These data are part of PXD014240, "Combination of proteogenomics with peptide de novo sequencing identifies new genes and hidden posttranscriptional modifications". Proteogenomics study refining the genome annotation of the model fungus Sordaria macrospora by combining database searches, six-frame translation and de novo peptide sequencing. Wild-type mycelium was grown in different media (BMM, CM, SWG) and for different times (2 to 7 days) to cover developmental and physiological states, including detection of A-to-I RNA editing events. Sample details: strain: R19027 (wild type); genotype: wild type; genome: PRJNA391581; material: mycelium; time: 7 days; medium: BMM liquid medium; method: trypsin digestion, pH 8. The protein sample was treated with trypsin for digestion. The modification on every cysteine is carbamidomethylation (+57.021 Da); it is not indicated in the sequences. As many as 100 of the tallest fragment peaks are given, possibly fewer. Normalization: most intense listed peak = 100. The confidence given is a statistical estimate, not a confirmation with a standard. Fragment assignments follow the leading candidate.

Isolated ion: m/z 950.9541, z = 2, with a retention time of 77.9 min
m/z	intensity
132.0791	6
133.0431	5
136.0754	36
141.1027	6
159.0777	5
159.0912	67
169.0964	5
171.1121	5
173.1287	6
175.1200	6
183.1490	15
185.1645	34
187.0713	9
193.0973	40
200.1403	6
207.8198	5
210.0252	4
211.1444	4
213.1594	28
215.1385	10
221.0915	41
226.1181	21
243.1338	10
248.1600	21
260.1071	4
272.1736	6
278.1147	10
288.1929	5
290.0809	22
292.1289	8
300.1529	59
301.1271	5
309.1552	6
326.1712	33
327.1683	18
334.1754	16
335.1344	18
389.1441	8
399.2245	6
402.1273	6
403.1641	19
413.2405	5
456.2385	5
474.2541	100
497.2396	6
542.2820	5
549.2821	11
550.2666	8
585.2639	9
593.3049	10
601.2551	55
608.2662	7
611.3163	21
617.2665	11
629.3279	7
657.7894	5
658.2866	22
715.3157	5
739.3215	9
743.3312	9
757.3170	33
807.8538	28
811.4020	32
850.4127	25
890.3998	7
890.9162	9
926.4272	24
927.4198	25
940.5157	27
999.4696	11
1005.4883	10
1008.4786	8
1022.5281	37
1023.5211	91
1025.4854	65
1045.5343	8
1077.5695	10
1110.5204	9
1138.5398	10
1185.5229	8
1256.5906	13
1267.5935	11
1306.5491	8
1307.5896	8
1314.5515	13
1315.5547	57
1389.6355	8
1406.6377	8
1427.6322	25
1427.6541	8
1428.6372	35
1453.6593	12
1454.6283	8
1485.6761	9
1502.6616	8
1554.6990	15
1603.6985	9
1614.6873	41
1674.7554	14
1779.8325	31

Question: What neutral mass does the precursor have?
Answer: 1899.894 Da, where the mass equals 2 times (m/z − 1.00728).

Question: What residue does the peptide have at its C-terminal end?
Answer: G (glycine).

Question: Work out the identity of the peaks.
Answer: {"y3": 288.1929, "y5": 474.2541, "b2": 200.1403, "b6": 601.2551, "b8": 811.4020, "b9": 926.4272, "b10": 1025.4854, "b11": 1185.5229, "b12": 1314.5515, "b12^2": 657.7894, "b13": 1427.6541, "y4-H2O": 399.2245, "y5-H2O": 456.2385, "b10-NH3": 1008.4786, "imm(C(cam))": 133.0431}

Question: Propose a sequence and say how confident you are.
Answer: AKGDNDPLDVCEIGELVG, secure, 99%

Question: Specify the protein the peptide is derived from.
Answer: Inorganic pyrophosphatase (SMACR_00229, A0A8S9A903), residues 204 to 221.

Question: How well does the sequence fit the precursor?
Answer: Compared with the calculated m/z (950.9515), the error amounts to +2.8 ppm.

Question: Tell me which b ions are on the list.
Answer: b2, b6, b8, b9, b10, b11, b12 and b13.